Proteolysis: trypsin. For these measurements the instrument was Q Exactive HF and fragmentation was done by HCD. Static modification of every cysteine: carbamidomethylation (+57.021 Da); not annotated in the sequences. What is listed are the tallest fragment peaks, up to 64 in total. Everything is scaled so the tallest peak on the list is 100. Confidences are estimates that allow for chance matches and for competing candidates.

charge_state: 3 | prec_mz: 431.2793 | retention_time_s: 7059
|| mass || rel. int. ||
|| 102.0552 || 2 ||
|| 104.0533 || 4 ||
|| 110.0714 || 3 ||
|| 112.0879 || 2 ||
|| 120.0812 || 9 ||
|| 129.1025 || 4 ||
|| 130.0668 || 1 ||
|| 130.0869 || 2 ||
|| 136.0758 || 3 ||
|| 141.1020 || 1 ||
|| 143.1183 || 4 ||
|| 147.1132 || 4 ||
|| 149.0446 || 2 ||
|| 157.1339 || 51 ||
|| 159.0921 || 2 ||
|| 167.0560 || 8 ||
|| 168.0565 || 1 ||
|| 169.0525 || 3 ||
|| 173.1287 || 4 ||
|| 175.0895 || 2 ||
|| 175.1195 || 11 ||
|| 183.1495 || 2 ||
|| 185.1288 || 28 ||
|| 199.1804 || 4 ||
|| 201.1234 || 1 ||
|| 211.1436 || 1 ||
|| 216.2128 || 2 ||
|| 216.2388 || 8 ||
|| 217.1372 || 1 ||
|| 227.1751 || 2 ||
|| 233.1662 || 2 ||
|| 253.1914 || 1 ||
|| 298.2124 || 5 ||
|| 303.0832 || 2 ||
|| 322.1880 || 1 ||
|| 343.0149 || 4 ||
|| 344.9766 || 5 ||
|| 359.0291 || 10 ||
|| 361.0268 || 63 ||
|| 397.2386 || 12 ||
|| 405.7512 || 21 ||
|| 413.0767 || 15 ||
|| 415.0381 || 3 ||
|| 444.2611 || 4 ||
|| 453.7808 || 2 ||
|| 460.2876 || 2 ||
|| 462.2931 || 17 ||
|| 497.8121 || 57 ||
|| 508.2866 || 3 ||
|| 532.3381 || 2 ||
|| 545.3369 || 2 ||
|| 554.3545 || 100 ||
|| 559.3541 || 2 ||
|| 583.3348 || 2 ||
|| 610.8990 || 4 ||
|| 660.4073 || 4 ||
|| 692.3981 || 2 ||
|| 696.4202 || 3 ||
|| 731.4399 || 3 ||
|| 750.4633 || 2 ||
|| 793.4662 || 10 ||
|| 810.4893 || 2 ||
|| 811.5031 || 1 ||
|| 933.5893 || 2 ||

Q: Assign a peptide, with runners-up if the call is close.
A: ALLALPIRPATR
Chance of being right: 0.99

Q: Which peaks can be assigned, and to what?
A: 175.1195 is y1; 444.2611 is y4; 810.4893 is y7; 405.7512 is y7^2; 462.2931 is y8^2; 497.8121 is y9^2; 554.3545 is y10^2; 610.8990 is y11^2; 185.1288 is b2; 298.2124 is b3; 559.3541 is b11^2; 583.3348 is y5-NH3; 696.4202 is y6-NH3; 793.4662 is y7-NH3; 397.2386 is y7-NH3^2; 453.7808 is y8-NH3^2; 157.1339 is a2; 183.1495 is internal-LP-CO; 199.1804 is internal-LL-CO; 211.1436 is internal-LP; 227.1751 is internal-LL; 112.0879 is imm R-NH3

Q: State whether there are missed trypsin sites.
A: None were missed.

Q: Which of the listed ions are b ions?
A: b2, b3 and b11.

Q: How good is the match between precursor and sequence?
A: The error is +1.9 ppm relative to the theoretical m/z of 431.2785.